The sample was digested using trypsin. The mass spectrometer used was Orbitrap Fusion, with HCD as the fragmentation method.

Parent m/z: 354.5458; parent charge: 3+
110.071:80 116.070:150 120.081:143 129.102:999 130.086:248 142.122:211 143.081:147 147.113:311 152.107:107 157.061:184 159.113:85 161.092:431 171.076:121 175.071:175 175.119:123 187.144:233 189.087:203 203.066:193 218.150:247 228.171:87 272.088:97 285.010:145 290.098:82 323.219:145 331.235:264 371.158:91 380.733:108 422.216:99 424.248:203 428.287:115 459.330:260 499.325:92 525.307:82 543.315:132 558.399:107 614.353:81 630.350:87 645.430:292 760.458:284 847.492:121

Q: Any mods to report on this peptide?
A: No, nothing to report.

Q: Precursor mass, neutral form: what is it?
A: (m/z − 1.00728) × 3 = 1060.616 Da.

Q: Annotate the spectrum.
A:
129.102 → y1-H2O
130.086 → y1-NH3
147.113 → y1
187.144 → a2
218.150 → y2
272.088 → internal-SDS-H2O
290.098 → internal-SDS
323.219 → y6++
331.235 → y3
380.733 → y7++
424.248 → y8++
428.287 → internal-SVKL
459.330 → y4
558.399 → y5
645.430 → y6
760.458 → y7
847.492 → y8

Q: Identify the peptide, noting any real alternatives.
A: LTSDSVKLAK, probability 99%